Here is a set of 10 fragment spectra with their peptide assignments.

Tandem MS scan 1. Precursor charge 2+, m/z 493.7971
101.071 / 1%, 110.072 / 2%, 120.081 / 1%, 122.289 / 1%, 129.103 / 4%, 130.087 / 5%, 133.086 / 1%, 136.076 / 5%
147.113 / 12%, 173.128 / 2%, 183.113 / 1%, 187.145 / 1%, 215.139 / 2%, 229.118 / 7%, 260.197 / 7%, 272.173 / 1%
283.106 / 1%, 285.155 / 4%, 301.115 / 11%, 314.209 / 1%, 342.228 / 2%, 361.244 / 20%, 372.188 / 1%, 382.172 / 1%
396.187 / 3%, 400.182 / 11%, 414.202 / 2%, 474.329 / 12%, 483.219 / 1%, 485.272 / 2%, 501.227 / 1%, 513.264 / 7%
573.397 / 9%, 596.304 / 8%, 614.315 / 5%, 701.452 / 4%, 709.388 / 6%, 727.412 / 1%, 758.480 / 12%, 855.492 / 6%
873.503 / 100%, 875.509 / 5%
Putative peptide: IN(+0.98)GQVITIK (confidence 99%)
Assignments: 101.071 Q immonium; 129.103 y1-H2O; 130.087 y1-NH3; 147.113 y1; 187.145 internal IT-CO; 215.139 internal IT; 229.118 b2; 260.197 y2; 285.155 internal GQV; 301.115 internal N(+0.98)GQ; 314.209 internal VIT; 342.228 y6-H2O(2+); 361.244 y3; 396.187 b4-H2O; 400.182 internal N(+0.98)GQV; 414.202 b4; 474.329 y4; 485.272 a5; 513.264 b5; 573.397 y5; 701.452 y6; 709.388 b7-H2O; 758.480 y7; 855.492 y8-H2O; 873.503 y8

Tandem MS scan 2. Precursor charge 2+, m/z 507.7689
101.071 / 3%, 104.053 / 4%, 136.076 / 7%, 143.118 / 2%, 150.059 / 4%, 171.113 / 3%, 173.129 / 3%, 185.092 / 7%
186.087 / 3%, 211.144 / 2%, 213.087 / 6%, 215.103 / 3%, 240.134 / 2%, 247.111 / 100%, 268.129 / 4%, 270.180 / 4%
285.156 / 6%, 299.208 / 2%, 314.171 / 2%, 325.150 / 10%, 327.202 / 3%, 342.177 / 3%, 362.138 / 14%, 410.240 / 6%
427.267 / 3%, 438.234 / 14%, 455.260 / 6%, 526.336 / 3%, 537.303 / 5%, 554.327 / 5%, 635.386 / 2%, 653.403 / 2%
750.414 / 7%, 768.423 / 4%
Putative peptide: QGVGLVVDPM (confidence 99%)
Assignments: 101.071 a1; 104.053 M immonium; 143.118 internal GL-CO; 150.059 y1; 171.113 internal GL; 185.092 internal DP-CO; 186.087 b2; 213.087 internal DP; 215.103 internal VD; 247.111 y2; 268.129 b3-NH3; 270.180 internal VGL; 285.156 b3; 314.171 internal VVD; 325.150 b4-NH3; 327.202 internal GVGL; 342.177 b4; 362.138 y3; 427.267 a5; 438.234 b5-NH3; 455.260 b5; 526.336 a6; 537.303 b6-NH3; 554.327 b6; 635.386 b7-H2O; 653.403 b7; 750.414 b8-H2O; 768.423 b8

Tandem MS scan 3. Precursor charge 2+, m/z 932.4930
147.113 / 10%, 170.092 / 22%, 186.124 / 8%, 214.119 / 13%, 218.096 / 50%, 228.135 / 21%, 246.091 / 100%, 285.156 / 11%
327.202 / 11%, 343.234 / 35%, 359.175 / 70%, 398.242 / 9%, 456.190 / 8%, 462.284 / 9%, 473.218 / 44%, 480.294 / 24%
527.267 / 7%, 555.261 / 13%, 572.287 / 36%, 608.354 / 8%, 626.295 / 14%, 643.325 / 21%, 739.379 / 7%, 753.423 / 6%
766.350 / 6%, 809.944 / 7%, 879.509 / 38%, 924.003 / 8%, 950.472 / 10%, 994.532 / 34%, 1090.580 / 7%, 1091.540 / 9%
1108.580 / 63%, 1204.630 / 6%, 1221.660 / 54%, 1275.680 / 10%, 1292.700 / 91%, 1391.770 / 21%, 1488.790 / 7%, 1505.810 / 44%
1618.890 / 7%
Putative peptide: NMINVALNN(+0.98)GTLQHPVK (confidence 99%)
Assignments: 147.113 y1; 186.124 internal NV-CO; 214.119 internal NV; 218.096 a2; 228.135 internal IN; 246.091 b2; 285.156 internal NVA; 327.202 internal INV; 343.234 y3; 359.175 b3; 398.242 internal INVA; 456.190 b4-NH3; 462.284 y4-H2O; 473.218 b4; 480.294 y4; 555.261 b5-NH3; 572.287 b5; 608.354 y5; 626.295 b6-NH3; 643.325 b6; 739.379 b7-NH3; 809.944 y15(2+); 879.509 y8; 994.532 y9; 1091.540 y10-NH3; 1108.580 y10; 1204.630 y11-NH3; 1221.660 y11; 1275.680 y12-NH3; 1292.700 y12; 1391.770 y13; 1488.790 y14-NH3; 1505.810 y14; 1618.890 y15

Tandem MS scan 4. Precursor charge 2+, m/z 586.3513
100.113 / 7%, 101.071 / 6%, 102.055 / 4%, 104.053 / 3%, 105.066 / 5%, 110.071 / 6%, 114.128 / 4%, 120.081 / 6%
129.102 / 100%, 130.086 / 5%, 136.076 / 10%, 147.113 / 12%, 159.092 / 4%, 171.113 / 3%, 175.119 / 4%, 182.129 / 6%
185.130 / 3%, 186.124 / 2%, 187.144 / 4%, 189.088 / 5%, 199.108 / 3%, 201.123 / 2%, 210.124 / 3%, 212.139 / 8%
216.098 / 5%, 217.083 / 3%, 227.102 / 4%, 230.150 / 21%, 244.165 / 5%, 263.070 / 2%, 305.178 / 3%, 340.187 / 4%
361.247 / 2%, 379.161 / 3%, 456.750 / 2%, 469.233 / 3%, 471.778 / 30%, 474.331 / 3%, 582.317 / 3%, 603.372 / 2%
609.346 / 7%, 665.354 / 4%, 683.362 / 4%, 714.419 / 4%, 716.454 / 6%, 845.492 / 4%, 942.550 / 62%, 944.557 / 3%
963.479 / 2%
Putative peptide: TKPELELTLK (confidence 99%)
Assignments: 102.055 E immonium; 129.102 y1-H2O; 130.086 y1-NH3; 147.113 y1; 212.139 b2-H2O; 230.150 b2; 340.187 internal PEL; 361.247 y3; 456.750 b8(2+); 469.233 internal PELE; 471.778 y8(2+); 474.331 y4; 582.317 internal PELEL; 603.372 y5; 683.362 internal PELELT; 716.454 y6; 845.492 y7; 942.550 y8

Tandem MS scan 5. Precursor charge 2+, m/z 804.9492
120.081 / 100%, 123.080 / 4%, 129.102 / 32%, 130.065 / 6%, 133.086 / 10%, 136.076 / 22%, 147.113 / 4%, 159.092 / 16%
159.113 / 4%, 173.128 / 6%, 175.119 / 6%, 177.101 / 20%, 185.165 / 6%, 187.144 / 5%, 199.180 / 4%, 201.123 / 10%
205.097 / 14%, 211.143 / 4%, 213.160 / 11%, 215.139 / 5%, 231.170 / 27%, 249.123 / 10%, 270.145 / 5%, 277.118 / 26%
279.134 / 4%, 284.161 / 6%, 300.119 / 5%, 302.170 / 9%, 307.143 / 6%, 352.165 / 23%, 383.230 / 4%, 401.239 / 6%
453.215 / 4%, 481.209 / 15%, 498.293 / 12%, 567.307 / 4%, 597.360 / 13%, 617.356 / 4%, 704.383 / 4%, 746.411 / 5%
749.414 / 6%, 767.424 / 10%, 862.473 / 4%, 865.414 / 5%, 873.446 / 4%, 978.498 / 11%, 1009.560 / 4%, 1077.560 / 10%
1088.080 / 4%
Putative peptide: GFFEPSSILVSTLVL (confidence 99%)
Assignments: 120.081 F immonium; 173.128 internal SI-CO; 177.101 a2; 187.144 internal TL-CO; 201.123 internal SI; 205.097 b2; 213.160 y2-H2O; 215.139 internal TL; 231.170 y2; 249.123 internal FE-CO; 277.118 internal FE; 284.161 internal STL-H2O; 302.170 internal STL; 352.165 b3; 401.239 internal SSIL; 453.215 a4; 481.209 b4; 498.293 internal PSSIL; 597.360 internal PSSILV; 865.414 b8; 978.498 b9; 1077.560 b10

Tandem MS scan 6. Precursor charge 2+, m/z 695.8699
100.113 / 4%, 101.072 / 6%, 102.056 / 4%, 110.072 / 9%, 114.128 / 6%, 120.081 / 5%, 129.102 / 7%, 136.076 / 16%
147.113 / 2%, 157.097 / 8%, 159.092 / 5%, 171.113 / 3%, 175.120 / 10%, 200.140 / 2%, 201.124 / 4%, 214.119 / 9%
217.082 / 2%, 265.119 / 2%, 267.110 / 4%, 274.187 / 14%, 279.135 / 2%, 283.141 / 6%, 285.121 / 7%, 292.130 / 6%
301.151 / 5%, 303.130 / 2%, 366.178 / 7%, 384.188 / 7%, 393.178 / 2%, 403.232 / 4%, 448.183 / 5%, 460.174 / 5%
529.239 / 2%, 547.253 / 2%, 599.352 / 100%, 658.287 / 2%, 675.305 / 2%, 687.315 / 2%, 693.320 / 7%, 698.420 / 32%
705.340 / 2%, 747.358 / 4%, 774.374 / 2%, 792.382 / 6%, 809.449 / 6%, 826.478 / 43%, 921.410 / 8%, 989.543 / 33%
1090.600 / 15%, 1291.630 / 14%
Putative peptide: VGGSTYQVPVEVR (confidence 99%)
Assignments: 101.072 Q immonium; 102.056 E immonium; 129.102 a2; 136.076 Y immonium; 157.097 b2; 175.120 y1; 214.119 b3; 265.119 internal TY; 274.187 y2; 283.141 b4-H2O; 292.130 internal YQ; 301.151 b4; 303.130 internal GGST; 384.188 b5-H2O; 393.178 internal TYQ; 403.232 y3; 547.253 b6-H2O; 599.352 y5; 675.305 b7-H2O; 693.320 b7; 698.420 y6; 774.374 b8-H2O; 792.382 b8; 809.449 y7-NH3; 826.478 y7; 989.543 y8; 1090.600 y9

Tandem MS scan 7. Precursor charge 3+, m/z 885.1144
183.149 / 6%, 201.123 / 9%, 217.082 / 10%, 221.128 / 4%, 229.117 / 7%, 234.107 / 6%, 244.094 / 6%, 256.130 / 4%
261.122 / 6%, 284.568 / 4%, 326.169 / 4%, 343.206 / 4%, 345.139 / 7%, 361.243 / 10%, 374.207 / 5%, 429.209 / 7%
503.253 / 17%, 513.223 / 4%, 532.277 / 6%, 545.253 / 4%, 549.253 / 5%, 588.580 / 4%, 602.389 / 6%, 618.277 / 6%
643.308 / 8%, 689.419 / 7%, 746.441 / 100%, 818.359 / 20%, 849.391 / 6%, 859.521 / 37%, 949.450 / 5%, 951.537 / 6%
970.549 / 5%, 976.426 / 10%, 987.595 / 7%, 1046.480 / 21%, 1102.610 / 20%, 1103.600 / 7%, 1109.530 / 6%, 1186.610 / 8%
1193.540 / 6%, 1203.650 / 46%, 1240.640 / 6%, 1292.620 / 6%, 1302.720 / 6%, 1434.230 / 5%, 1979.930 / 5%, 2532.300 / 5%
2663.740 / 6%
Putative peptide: SAPYLEDAEIDFVTDQLGSQLTLK (confidence 99%)
Assignments: 201.123 internal VT; 217.082 internal TD; 229.117 internal ID; 244.094 internal DQ; 256.130 b3; 261.122 internal PY; 345.139 internal TDQ; 361.243 y3; 374.207 internal PYL; 503.253 internal PYLE; 532.277 b5; 602.389 y5; 618.277 internal PYLED; 643.308 b6-H2O; 689.419 y6; 746.441 y7; 859.521 y8; 970.549 y9-NH3; 976.426 b9; 987.595 y9; 1102.610 y10; 1186.610 y11-NH3; 1203.650 y11; 1302.720 y12

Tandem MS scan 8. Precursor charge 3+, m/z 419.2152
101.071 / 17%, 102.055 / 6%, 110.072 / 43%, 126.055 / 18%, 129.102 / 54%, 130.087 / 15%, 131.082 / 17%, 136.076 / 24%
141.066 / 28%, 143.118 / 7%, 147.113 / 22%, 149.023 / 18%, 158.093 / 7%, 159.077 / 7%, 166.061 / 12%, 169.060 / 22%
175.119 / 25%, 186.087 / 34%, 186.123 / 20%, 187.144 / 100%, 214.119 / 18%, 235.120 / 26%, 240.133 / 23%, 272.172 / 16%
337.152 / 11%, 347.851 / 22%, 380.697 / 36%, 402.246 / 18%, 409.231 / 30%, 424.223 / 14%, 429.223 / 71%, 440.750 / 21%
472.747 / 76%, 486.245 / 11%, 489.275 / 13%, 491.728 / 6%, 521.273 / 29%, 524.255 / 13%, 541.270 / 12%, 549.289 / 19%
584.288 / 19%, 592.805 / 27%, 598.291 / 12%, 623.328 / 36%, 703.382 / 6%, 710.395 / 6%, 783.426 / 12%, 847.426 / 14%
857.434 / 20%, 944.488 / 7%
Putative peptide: ANVNPHVDHPR (confidence 99%)
Assignments: 110.072 H immonium; 158.093 a2; 169.060 b2-NH3; 175.119 y1; 186.087 b2; 272.172 y2; 380.697 y6(2+); 409.231 y3; 429.223 y7(2+); 486.245 y8(2+); 524.255 y4; 584.288 y10-NH3(2+); 592.805 y10(2+); 623.328 y5; 857.434 y7

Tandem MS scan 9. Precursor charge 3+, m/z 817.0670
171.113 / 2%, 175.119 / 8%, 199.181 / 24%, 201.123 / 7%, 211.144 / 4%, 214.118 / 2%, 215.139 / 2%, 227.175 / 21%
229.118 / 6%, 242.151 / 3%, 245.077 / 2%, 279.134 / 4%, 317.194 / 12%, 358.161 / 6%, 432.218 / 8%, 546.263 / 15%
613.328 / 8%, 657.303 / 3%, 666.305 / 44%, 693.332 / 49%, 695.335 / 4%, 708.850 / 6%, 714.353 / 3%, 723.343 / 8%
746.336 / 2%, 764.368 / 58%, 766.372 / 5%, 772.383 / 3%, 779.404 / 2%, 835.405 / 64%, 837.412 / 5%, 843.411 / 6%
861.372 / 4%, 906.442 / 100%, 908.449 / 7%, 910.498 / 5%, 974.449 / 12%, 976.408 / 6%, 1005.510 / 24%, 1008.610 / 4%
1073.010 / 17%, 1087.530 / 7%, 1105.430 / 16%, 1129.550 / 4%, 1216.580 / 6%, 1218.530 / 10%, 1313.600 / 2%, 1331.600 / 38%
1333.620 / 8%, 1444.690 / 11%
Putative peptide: LLEDDKEMLEDLVAAAFNDAAR (confidence 99%)
Assignments: 171.113 internal VA; 175.119 y1; 199.181 a2; 201.123 internal DL-CO; 214.118 internal AAA; 227.175 b2; 229.118 internal DL; 242.151 internal VAA; 245.077 internal ED; 317.194 y3; 358.161 internal LED; 432.218 y4; 546.263 y5; 657.303 b11-H2O(2+); 666.305 b11(2+); 693.332 y6; 764.368 y7; 772.383 b13(2+); 835.405 y8; 843.411 b7; 906.442 y9; 974.449 b8; 1005.510 y10; 1087.530 b9; 1216.580 b10; 1313.600 b11-H2O; 1331.600 b11; 1444.690 b12

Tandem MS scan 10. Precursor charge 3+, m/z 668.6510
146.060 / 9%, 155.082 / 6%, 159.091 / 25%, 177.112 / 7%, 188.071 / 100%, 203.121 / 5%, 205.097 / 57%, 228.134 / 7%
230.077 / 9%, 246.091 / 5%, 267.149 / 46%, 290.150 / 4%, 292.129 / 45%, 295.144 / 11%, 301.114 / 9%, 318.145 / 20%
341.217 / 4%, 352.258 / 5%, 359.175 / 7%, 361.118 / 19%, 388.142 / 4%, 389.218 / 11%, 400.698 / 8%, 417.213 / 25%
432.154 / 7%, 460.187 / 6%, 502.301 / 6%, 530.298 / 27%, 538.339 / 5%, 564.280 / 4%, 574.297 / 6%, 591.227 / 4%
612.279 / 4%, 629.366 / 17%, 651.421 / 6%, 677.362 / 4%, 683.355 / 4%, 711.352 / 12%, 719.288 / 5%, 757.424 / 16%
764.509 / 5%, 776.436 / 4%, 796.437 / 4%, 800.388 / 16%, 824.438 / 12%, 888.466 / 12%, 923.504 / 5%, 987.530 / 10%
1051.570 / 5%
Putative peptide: FFPGYVLVQMVMNDASW (confidence 99%)
Assignments: 159.091 W immonium; 205.097 y1; 267.149 a2; 292.129 y2; 295.144 b2; 301.114 internal NDA; 318.145 internal PGY; 341.217 internal LVQ; 359.175 internal VQM; 361.118 internal MND; 417.213 internal PGYV; 432.154 internal MNDA; 460.187 y4-H2O; 530.298 internal PGYVL; 612.279 b5; 629.366 internal PGYVLV; 683.355 a6; 711.352 b6; 796.437 a7; 824.438 b7; 923.504 b8; 1051.570 b9

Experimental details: The enzyme used for digestion was trypsin. Instrument for these spectra: Q Exactive.